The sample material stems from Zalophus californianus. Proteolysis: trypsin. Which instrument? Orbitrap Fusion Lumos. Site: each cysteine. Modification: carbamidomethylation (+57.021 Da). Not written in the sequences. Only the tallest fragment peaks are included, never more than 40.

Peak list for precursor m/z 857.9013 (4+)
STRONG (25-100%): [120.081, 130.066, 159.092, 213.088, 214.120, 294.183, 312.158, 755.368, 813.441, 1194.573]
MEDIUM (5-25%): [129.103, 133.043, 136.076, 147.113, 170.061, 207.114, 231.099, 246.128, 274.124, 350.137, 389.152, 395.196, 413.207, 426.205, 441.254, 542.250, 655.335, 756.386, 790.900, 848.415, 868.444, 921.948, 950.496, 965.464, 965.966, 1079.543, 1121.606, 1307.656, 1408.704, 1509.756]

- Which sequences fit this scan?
  VNPDVTELCLDGWSFDATTLDEHGAMLFFK (99%)

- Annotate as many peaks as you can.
  120.081 → Imm-F
129.103 → y1-18
133.043 → Imm-C(cam)
147.113 → y1
159.092 → Imm-W
213.088 → internal-PD
214.120 → b2
231.099 → internal-TE
246.128 → internal-LC-28
274.124 → internal-LC
294.183 → y2
312.158 → internal-PDV
350.137 → internal-SFD
389.152 → internal-CLD
413.207 → internal-PDVT
426.205 → b4
441.254 → y3
542.250 → internal-PDVTE
655.335 → internal-PDVTEL
755.368 → b7
790.900 → y14^2
813.441 → y7
848.415 → y15^2
868.444 → b8
921.948 → y16^2
950.496 → y8
965.464 → y17^2
965.966 → y17^2 iso1
1079.543 → y9
1194.573 → y10
1307.656 → y11
1408.704 → y12
1509.756 → y13

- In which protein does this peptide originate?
  Hemopexin (HPX, A0A6J2C3G1), residues 44 to 73.